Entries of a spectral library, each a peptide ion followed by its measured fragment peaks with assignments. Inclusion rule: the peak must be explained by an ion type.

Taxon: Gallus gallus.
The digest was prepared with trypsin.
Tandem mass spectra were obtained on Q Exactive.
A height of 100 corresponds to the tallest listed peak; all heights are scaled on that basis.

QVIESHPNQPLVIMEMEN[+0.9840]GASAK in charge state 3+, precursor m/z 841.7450
101.071 21 a1
104.053 24 Imm-M
110.072 26 Imm-H
147.111 26 y1
200.139 68 a2
210.122 14 b2-H2O
217.126 26 y5++
228.134 36 b2
305.182 25 y3
310.213 17 internal PLV
340.162 18 internal PNQ
376.215 15 y4
416.214 47 y5-NH3
433.241 68 y5
444.222 26 b8-H2O++
508.250 100 b9-H2O++
517.258 53 b9++
548.268 87 y6
556.777 24 b10-H2O++
557.275 38 b10-NH3++
565.784 27 b10++
613.320 62 b11-H2O++
622.326 46 b11++
659.303 22 y7-H2O
662.852 37 b12-H2O++
671.859 26 b12++
677.314 63 y7
808.349 71 y8
905.449 14 b8
919.379 16 y9-H2O
937.395 70 y9
1016.485 92 b9-NH3
1033.515 41 b9
1068.432 89 y10
1148.538 17 y21++
1181.516 85 y11
1226.620 29 b11-NH3
1280.581 38 y12
1325.683 29 b12-NH3
1342.706 21 b12
Probability correct: 0.99

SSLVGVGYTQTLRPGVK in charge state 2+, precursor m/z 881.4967
136.076 12 Imm-Y
201.122 5 internal SL
254.150 3 internal PGV
270.147 50 b3-H2O
288.156 30 b3
359.228 5 a4
387.224 7 b4
400.256 17 y4
416.251 7 a5
426.239 14 b5-H2O
444.247 16 b5
525.302 4 b6-H2O
556.359 9 y5
610.344 10 y11++
659.877 7 y12++
669.441 6 y6
679.379 3 y13-H2O++
688.388 23 y13++
737.923 18 y14++
770.487 10 y7
794.463 7 y15++
872.493 9 p-H2O++
898.546 11 y8
999.594 26 y9
1162.662 21 y10
1201.660 6 y11-H2O
1219.680 100 y11
1318.747 16 y12
1362.736 9 b13
1375.770 79 y13
1474.832 13 y14
Probability correct: 0.99

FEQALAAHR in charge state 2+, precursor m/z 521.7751
101.072 39 Imm-Q
102.055 35 Imm-E
110.072 45 Imm-H
112.087 7 Imm-R-NH3
120.081 100 Imm-F
175.118 59 y1
249.125 56 a2
312.177 11 y2
375.206 18 y7-NH3++
377.178 20 a3
383.215 20 y3
405.178 14 b3
454.252 47 y4
476.214 6 b4
567.337 43 y5
638.374 53 y6
749.404 17 y7-NH3
766.432 56 y7
895.477 10 y8
Probability correct: 0.99